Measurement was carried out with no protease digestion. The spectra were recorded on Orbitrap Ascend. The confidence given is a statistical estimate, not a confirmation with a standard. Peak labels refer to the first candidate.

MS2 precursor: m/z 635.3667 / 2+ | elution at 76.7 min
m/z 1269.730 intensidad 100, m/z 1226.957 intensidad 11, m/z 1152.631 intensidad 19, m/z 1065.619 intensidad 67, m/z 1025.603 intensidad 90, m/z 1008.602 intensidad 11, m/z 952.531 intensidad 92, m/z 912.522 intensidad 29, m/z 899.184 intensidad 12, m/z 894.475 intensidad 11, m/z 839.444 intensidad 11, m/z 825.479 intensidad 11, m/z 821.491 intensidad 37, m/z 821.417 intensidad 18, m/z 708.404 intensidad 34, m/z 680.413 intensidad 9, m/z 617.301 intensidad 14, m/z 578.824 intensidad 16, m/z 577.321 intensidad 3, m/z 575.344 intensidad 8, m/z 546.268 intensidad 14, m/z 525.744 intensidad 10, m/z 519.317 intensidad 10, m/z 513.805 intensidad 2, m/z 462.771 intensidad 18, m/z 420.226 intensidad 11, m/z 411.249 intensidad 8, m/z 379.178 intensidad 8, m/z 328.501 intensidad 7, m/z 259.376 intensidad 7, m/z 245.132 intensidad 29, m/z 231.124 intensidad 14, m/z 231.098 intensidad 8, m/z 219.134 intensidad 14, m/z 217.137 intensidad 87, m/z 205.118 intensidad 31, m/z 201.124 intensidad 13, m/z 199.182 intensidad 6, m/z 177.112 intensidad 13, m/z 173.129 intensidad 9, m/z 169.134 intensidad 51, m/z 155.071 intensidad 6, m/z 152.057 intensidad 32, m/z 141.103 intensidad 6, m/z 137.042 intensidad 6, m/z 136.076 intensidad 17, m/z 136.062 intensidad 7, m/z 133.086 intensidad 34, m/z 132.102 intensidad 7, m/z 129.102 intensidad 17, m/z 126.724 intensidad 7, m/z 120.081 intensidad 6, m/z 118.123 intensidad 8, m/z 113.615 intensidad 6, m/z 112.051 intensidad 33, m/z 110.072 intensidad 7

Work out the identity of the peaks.
mz,ion
110.072,Imm-H
173.129,internal-LS-CO
201.124,internal-LS
205.118,y2
217.137,a2
245.132,b2
420.226,b7++
578.824,y10++
825.479,y7
839.444,b7
912.522,y8
952.531,b8
1025.603,y9
1065.619,b9
1152.631,b10
1269.730,parent

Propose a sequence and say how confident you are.
IMLSEKHLISV - 99%